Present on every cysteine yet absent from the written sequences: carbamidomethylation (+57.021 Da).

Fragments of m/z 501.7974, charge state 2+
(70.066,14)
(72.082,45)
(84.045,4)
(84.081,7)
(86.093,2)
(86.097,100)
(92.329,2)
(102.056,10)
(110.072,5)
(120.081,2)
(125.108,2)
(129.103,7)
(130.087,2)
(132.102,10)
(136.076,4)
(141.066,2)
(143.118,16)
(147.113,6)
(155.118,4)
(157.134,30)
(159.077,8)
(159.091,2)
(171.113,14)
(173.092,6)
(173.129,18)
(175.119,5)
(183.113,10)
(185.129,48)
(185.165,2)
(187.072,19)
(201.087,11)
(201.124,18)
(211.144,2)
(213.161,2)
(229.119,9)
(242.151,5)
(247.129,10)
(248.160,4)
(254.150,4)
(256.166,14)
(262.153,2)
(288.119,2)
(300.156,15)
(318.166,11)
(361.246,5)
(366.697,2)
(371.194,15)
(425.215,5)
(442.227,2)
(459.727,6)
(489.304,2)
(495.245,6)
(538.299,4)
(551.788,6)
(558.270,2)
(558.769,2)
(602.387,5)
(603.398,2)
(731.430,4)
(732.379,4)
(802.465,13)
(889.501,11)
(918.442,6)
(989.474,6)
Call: LSAELQLTK
Conf.: 99%
Modified residues: none
Precursor mass error: +4.5 ppm
Protein: Inner centromere protein (Incenp, Q9WU62)
Protein positions: 165-173
Species: Mus musculus
Precursor neutral mass: 1001.580 Da
Fragment ions: immonium L/I (86.097) | b2 (201.124) | a2 (173.129) | int. ELQ (371.194) | y7 (802.465) | y8 (889.501) | immonium E (102.056) | b2-H2O (183.113) | immonium K-NH3 (84.081) | y1-H2O (129.103) | y1 (147.113) | y3 (361.246) | y5 (602.387) | y6 (731.430) | immonium E-H2O (84.045) | b3-H2O (254.150) | y2 (248.160) | y1-NH3 (130.087) | int. AELQ (442.227) | y4 (489.304) | int. SAE (288.119)
Probably mixed in: VAEVLAGEGHLYSR, charge 3, m/z 500.93; its peaks: b2 (171.113) | y1 (175.119) | y2 (262.153) | b3 (300.156) | y3 (425.215) | y4 (538.299) | y6 (732.379) | y8 (918.442)

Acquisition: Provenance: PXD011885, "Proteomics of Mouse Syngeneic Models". The specimen is from Mus musculus. Cleaved with trypsin. MS instrument: Q Exactive | fragmentation: HCD.